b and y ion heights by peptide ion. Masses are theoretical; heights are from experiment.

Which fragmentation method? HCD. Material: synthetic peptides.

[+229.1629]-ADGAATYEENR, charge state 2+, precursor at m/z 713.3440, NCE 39
• 175.1190(57) y1
• 289.1619(96) y2
• 301.2073(32) b1
• 416.2343(100) b2
• 418.2045(34) y3
• 473.2557(18) b3
• 544.2928(38) b4
• 547.2471(6) y4
• 615.3300(49) b5
• 710.3104(10) y5
• 716.3776(53) b6
• 811.3581(8) y6
• 879.4410(22) b7
• 882.3952(13) y7
• 953.4323(5) y8
• 1008.4836(30) b8
• 1010.4537(89) y9
• 1125.4807(23) y10
• 1137.5261(21) b9
• 1251.5691(17) b10

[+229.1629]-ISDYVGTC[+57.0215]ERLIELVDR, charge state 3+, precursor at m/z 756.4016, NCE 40
• 175.1190(100) y1
• 290.1459(8) y2
• 343.2543(18) b1
• 389.2143(4) y3
• 430.2863(6) b2
• 502.2984(19) y4
• 507.3087(5) y8^2
• 545.3132(58) b3
• 571.8300(1) y9^2
• 631.3409(12) y5
• 651.8453(2) y10^2
• 702.3692(2) y11^2
• 705.8479(6) b10^2
• 708.3766(29) b4
• 730.8799(3) y12^2
• 744.4250(11) y6
• 762.3899(4) b11^2
• 780.4141(3) y13^2
• 807.4450(13) b5
• 818.9319(2) b12^2
• 857.5091(11) y7
• 861.9458(19) y14^2
• 864.4664(9) b6
• 883.4532(14) b13^2
• 939.9953(2) b14^2
• 962.9753(4) y16^2
• 965.5141(3) b7
• 1047.0430(5) b16^2
• 1254.5874(2) b9

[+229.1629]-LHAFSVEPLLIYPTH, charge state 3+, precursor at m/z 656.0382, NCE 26
• 156.0768(14) y1
• 240.6602(4) b2^2
• 257.1244(3) y2
• 276.1788(11) b3^2
• 343.2543(2) b1
• 349.7130(21) b4^2
• 354.1772(40) y3
• 393.2290(37) b5^2
• 442.7632(13) b6^2
• 477.2764(48) y8^2
• 480.3132(7) b2
• 507.2845(100) b7^2
• 517.2405(33) y4
• 541.7977(1) y9^2
• 551.3503(10) b3
• 555.8109(31) b8^2
• 612.3529(25) b9^2
• 630.3246(22) y5
• 668.8950(16) b10^2
• 698.4187(9) b4
• 725.4370(4) b11^2
• 743.4086(22) y6
• 785.4507(8) b5
• 856.4927(7) y7
• 884.5192(9) b6
• 953.5455(52) y8
• 1013.5618(36) b7
• 1082.5880(8) y9
• 1181.6565(2) y10
• 1268.6885(1) y11

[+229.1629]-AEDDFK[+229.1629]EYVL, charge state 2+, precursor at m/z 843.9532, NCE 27
• 301.2073(6) b1
• 430.2499(5) b2
• 545.2769(20) b3
• 582.8187(7) b6^2
• 647.3400(25) b7^2
• 660.3038(25) b4
• 728.8716(46) b8^2
• 778.4059(100) b9^2
• 807.3722(2) b5
• 880.5341(2) y5
• 1027.6025(15) y6
• 1142.6295(12) y7
• 1257.6565(2) y8
• 1386.6990(2) y9

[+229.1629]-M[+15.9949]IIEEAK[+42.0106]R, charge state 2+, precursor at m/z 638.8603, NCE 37
• 175.1190(100) y1
• 345.2245(4) y2
• 377.2056(17) b1
• 416.2616(45) y3
• 490.2897(7) b2
• 545.3042(29) y4
• 551.8044(5) b7^2
• 603.3737(4) b3
• 674.3468(10) y5
• 732.4163(4) b4
• 787.4308(17) y6
• 861.4589(2) b5
• 900.5149(12) y7
• 932.4960(2) b6

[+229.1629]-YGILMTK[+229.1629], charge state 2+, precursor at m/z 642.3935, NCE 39
• 376.2757(76) y1
• 393.2336(73) b1
• 450.2550(79) b2
• 477.3234(74) y2
• 563.3391(100) b3
• 608.3639(85) y3
• 676.4232(81) b4
• 721.4479(87) y4
• 807.4636(42) b5
• 834.5320(14) y5
• 891.5535(63) y6
• 908.5113(16) b6

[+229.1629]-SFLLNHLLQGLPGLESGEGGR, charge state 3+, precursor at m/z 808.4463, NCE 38
• 175.1190(4) y1
• 289.1619(10) y3
• 317.2022(2) b1
• 464.2707(5) b2
• 471.2740(100) b6^2
• 475.2259(3) y5
• 479.7331(5) y10^2
• 527.8160(43) b7^2
• 562.2579(13) y6
• 577.3547(16) b3
• 584.3580(18) b8^2
• 648.3873(10) b9^2
• 676.8980(16) b10^2
• 690.4388(20) b4
• 691.3005(5) y7
• 733.4401(1) b11^2
• 804.4817(79) b5
• 861.4061(7) y9
• 941.5406(8) b6
• 958.4589(68) y10
• 1054.6246(3) b7
• 1071.5430(4) y11
• 1128.5643(17) y12
• 1167.7087(1) b8
• 1256.6229(8) y13
• 1369.7070(12) y14
• 1482.7911(2) y15

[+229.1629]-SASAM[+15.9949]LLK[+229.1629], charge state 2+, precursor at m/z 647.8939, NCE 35
• 317.2022(55) b1
• 376.2757(100) y1
• 388.2393(47) b2
• 475.2714(45) b3
• 489.3598(45) y2
• 546.3085(56) b4
• 602.4438(32) y3
• 693.3439(14) b5
• 749.4792(3) y4
• 806.4280(11) b6
• 820.5164(2) y5
• 907.5484(5) y6
• 919.5120(6) b7
• 978.5855(3) y7

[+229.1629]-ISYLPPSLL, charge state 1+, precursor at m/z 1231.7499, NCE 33
• 245.1860(1) y2
• 343.2543(12) b1
• 429.2708(7) y4
• 430.2863(20) b2
• 526.3235(75) y5
• 593.3496(75) b3
• 639.4076(2) y6
• 706.4337(100) b4
• 803.4865(6) b5
• 987.5712(3) b7
• 1100.6553(2) b8